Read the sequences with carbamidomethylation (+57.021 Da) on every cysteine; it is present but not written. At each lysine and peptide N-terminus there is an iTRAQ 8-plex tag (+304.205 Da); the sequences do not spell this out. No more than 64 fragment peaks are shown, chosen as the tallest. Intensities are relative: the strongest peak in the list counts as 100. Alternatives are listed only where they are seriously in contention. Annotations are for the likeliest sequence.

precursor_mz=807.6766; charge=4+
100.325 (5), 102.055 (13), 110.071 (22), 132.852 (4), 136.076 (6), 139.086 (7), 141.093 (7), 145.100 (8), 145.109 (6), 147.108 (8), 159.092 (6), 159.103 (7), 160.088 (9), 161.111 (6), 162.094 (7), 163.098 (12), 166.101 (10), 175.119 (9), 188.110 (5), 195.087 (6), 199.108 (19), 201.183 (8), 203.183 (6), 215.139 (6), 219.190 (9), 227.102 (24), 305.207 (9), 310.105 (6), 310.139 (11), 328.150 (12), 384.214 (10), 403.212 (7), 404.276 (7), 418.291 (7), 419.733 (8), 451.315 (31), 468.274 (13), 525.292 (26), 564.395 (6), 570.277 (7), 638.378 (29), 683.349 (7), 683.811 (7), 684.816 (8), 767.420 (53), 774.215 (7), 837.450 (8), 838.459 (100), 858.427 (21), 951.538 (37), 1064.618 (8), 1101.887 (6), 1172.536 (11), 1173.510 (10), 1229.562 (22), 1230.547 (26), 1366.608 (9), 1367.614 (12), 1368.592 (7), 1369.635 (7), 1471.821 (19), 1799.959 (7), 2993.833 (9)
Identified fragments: 838.459 = b5; 767.420 = b4; 951.538 = b6; 638.378 = b3; 525.292 = b2; 227.102 = internal PE; 110.071 = Imm-H; 1229.562 = y11; 858.427 = y7; 199.108 = internal PE-CO; 468.274 = b1; 102.055 = Imm-E; 328.150 = internal PET; 1367.614 = y12 iso1; 310.139 = internal PET-H2O; 1172.536 = y10; 175.119 = y1; 1366.608 = y12; 1064.618 = b7; 683.811 = y12^2; 403.212 = y3; 570.277 = internal PETIE; 215.139 = internal TI; 136.076 = Imm-Y; 195.087 = internal HG
Proposed sequence: YGIEAILPETIELIHGPGCPVCVMPR selected as M+2 0.99
Elemental formula: C137[13C]7H233N36[15N]O40S3
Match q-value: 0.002
Protein: Hydrogenase expression/formation protein (hypD, B0JKE7)
Taxon: Microcystis aeruginosa
Residues the ladder does not order: P8-I14, P17-C19, P20-V23, M24-P25

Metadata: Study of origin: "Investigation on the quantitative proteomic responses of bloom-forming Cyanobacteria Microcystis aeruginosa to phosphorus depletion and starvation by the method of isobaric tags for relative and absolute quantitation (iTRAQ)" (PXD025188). The sample analysed here came from Microcystis aeruginosa. The study asks how phosphorus limitation changes the proteome of the bloom-forming cyanobacterium Microcystis aeruginosa FACHB-905 and its microcystin production. Cultures were grown for 7 days at 5.4, 0.054 or 0 mg/L phosphorus, and biological replicates were combined in one 8-plex iTRAQ experiment. The runs are the 15 SCX fractions of that single labelled mixture. Recorded for this sample: strain: FACHB-905; material: cells; medium: BG-11 with varied phosphorus; time: 7 days; mixed conditions: phosphorus 5.4 mg/L (2 replicates), 0.054 mg/L (3 replicates), 0 mg/L (3 replicates); fraction: SCX fraction 5. Peptides were produced with trypsin as the protease. Instrument: Q Exactive HF; fragmentation: HCD.